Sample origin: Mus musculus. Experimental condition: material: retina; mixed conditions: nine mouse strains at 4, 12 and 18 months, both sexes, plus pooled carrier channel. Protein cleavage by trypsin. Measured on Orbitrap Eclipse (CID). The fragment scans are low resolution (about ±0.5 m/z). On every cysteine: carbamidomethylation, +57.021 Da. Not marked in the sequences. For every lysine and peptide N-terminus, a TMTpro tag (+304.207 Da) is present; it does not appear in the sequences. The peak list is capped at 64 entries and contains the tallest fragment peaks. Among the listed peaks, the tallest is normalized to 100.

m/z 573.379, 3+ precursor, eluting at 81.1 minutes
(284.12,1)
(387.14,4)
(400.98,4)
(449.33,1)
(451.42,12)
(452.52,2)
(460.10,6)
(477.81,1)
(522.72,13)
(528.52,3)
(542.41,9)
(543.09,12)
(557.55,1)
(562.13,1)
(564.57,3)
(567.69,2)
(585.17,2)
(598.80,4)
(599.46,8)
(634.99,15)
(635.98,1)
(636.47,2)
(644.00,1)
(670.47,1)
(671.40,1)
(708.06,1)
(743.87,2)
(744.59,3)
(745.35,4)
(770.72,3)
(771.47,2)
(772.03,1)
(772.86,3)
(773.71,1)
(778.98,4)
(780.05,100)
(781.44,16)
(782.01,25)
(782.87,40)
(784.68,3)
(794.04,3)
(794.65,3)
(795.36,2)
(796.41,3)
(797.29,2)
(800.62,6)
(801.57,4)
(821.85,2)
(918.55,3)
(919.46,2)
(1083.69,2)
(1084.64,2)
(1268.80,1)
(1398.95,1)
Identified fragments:
451.42  y1
522.72  y2
918.55  y6
460.10  y6(2+)
800.62  b4
400.98  b4(2+)
1083.69  b7
542.41  b7(2+)
598.80  b8(2+)
452.52  y1 M+1
801.57  b4 M+1
919.46  y6 M+1
1084.64  b7 M+1
Proposed peptide: RLLLPGELAK (prob. 0.99)
Calculated mass: 1717.1111 Da | Intensity explained: 20% | Bond coverage: 4 of 9 | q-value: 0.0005 | Measured neutral mass: 1717.115 Da | Peptide ends: one end was not made by the enzyme